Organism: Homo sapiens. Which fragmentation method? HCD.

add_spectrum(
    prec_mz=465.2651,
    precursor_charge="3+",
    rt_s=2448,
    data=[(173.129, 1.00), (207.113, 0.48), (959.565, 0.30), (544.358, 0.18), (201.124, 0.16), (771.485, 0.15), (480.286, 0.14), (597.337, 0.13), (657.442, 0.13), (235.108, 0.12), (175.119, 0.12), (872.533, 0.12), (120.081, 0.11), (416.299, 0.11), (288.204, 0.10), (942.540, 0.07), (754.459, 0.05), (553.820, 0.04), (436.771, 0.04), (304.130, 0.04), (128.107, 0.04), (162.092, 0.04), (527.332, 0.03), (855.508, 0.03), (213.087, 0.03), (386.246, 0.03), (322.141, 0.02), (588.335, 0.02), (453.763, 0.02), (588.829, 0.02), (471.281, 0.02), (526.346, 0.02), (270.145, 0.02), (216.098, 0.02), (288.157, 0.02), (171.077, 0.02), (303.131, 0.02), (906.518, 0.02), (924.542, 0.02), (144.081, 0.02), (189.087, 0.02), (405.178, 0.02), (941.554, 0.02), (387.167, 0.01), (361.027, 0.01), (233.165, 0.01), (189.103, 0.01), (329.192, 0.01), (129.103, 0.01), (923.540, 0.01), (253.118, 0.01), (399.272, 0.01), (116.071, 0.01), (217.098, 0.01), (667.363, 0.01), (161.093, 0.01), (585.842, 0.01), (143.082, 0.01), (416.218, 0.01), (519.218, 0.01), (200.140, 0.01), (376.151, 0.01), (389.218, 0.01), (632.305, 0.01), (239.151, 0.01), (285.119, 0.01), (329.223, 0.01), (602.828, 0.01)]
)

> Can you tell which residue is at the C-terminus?
Leucine or isoleucine, written L/I.

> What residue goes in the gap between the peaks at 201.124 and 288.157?
The gap equals 87.033 and corresponds to serine (S), which has a residue mass of 87.032.

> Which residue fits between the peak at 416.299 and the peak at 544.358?
The gap comes to 128.059. The residue that fits is glutamine (Q), residue mass 128.059.

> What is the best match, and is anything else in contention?
SLSFSTNLQKRL
Estimated probability: 0.99
Alternative assignments: none

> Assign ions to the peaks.
288.204 [y2]; 416.299 [y3]; 544.358 [y4]; 657.442 [y5]; 329.223 [y5^2]; 771.485 [y6]; 386.246 [y6^2]; 872.533 [y7]; 436.771 [y7^2]; 959.565 [y8]; 480.286 [y8^2]; 553.820 [y9^2]; 597.337 [y10^2]; 201.124 [b2]; 288.157 [b3]; 399.272 [y3-NH3]; 200.140 [y3-NH3^2]; 526.346 [y4-H2O]; 527.332 [y4-NH3]; 754.459 [y6-NH3]; 855.508 [y7-NH3]; 941.554 [y8-H2O]; 942.540 [y8-NH3]; 471.281 [y8-H2O^2]; 588.335 [y10-H2O^2]; 588.829 [y10-NH3^2]; 270.145 [b3-H2O]; 173.129 [a2]; 161.093 [int. ST-CO]; 171.077 [int. ST-H2O]; 189.087 [int. ST]; 207.113 [int. SF-CO]; 216.098 [int. TN]; 217.098 [int. SF-H2O]; 235.108 [int. SF]; 285.119 [int. STN-H2O]; 303.131 [int. STN]; 304.130 [int. SFS-H2O]; 322.141 [int. SFS]; 416.218 [int. STNL]; 120.081 [immonium F]

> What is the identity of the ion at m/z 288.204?
At m/z 288.204: y2, corresponding to the last 2 residues (RL), charge 1+.